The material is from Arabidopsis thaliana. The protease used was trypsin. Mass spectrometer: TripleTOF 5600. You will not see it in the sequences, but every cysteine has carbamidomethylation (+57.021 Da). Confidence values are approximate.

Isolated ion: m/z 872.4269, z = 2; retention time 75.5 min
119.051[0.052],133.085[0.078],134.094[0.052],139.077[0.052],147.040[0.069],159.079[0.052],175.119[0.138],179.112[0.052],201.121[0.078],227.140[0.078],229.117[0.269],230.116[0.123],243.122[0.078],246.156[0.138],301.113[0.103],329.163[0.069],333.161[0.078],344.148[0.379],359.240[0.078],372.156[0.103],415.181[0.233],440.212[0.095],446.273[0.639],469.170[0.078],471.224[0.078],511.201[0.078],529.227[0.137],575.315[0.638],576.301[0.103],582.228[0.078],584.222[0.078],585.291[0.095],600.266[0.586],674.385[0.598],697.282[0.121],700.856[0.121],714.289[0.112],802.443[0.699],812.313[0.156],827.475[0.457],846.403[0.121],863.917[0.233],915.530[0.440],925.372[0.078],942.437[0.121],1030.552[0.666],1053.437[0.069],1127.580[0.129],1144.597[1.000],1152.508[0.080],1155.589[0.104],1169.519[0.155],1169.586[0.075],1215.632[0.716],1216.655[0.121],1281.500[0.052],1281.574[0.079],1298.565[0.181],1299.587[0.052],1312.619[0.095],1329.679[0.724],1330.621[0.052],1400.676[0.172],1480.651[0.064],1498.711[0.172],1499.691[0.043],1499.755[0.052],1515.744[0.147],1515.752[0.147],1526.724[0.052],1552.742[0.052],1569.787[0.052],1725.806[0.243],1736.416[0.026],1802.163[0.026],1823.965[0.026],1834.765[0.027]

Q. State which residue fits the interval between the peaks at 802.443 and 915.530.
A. The peaks are 113.087 apart, matching leucine or isoleucine (L/I) with residue mass 113.084.

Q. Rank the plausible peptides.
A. DIDANANDLQVESLAR
Chance of being right: 99%

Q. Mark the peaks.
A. 1144.597: y10+, 1329.679: y12+, 1215.632: y11+, 802.443: y7+, 1030.552: y9+, 446.273: y4+, 575.315: y5+, 674.385: y6+, 600.266: b6+, 915.530: y8+, 344.148: b3+, 229.117: b2+, 415.181: b4+, 863.917: p-NH3++, 1498.711: b14+, 812.313: b8-NH3+, 1515.744: y14+, 175.119: y1+, 246.156: y2+, 529.227: b5+, 1127.580: y10-NH3+, 697.282: b7-NH3+, 700.856: y13++, 301.113: internal DAN, 1152.508: b11-NH3+, 1281.574: b12-NH3+, 201.121: a2+, 359.240: y3+, 471.224: internal NDLQ

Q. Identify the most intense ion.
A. m/z 1144.597 is y10+: the last 10 residues (NDLQVESLAR), charge 1+.

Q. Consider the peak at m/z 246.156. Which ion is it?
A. Ion: y2+. m/z: 246.156. Corresponds to the last 2 residues (AR), charge 1+.

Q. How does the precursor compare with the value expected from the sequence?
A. The calculated m/z is 872.4290, so the error is -2.4 ppm.

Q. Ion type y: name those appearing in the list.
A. y1, y2, y3, y4, y5, y6, y7, y8, y9, y10, y11, y12, y13 and y14.